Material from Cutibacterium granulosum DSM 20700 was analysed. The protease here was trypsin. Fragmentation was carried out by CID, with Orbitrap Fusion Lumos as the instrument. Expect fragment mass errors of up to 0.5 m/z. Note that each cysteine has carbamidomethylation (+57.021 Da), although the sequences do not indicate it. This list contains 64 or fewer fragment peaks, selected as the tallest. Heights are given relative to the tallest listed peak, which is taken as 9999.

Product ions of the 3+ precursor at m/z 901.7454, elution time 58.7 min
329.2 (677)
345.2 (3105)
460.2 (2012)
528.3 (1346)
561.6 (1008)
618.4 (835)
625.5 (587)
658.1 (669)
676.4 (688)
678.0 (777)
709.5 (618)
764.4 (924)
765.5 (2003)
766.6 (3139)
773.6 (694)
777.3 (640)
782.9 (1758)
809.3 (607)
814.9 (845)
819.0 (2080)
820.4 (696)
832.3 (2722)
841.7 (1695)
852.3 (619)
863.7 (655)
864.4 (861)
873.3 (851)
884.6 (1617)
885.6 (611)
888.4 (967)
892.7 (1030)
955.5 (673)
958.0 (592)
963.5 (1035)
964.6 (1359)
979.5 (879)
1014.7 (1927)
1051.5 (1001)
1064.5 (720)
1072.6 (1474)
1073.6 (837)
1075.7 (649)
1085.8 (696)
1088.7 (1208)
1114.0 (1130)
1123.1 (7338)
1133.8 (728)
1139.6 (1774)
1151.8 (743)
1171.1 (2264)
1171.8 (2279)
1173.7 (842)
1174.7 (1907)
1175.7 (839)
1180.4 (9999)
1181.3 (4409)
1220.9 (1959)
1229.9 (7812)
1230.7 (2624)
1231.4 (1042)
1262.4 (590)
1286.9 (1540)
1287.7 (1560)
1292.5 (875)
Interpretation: MNVDTDTQYAFSRPVVDHVMTNY
ID confidence: 99%
Modifications: none | Formula: C117H175N31O39S2 | Mass error: +1.4 ppm | Neutral mass: 2702.214 Da | Termini: one end was not made by the enzyme | Order not fixed by the main ion series: T5-D6, Q8-A10, F11-R13, P14-V15, V16-D17, H18-V19, M20-N22
Peak labels: b3 (345.2), b4 (460.2), y4 (528.3), b6 (676.4), y6 (764.4), b13++ (765.5), b7 (777.3), y13++ (782.9), y21+++ (820.4), b22+++ (841.7), b15++ (863.7), b8-NH3 (888.4), y17++ (1014.7), b9-NH3 (1051.5), b19++ (1088.7), b10 (1139.6), y10 (1174.7), y10 isotope (1175.7), y20++ (1180.4), y21++ (1229.9), y22++ (1286.9)